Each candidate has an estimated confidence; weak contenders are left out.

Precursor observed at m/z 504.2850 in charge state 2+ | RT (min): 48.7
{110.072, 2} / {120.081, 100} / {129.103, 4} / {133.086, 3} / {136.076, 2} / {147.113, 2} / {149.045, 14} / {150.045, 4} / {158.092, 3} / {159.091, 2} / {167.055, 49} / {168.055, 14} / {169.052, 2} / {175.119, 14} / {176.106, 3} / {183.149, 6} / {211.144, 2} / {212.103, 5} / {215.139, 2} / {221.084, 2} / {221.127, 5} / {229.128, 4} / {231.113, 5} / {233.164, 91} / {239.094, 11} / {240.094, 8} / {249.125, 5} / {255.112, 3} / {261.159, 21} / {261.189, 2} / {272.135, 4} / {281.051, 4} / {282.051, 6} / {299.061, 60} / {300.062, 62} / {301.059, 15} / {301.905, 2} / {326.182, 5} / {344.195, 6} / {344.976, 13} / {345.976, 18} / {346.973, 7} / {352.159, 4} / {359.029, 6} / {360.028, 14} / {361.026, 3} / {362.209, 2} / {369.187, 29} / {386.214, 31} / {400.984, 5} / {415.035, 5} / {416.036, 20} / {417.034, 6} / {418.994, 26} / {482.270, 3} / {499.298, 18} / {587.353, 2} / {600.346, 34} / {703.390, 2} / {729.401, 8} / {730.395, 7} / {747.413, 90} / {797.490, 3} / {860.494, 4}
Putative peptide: FIFTLPNR 0.90
PTMs: none | Monoisotopic mass: 1006.5600 Da | Precursor mass error: -4.5 ppm | Intensity explained: 54% | Bond coverage: 6 of 7 | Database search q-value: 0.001 | Precursor neutral mass: 1006.555 Da | Order not shown by the fragments: P6-N7
Explained peaks:
120.081	Imm-F
158.092	y1-NH3+
175.119	y1+
183.149	internal LP-CO
211.144	internal LP
212.103	internal PN
215.139	internal TL
221.127	internal FT-CO
231.113	internal FT-H2O
233.164	a2+
249.125	internal FT
261.159	b2+
272.135	y2-NH3+
344.195	internal IFT-H2O
362.209	internal IFT
369.187	y3-NH3+
386.214	y3+
482.270	y4-NH3+
499.298	y4+
600.346	y5+
729.401	y6-H2O+
747.413	y6+
860.494	y7+

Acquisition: The digestion used trypsin. Spectra from Q Exactive, fragmentation method HCD.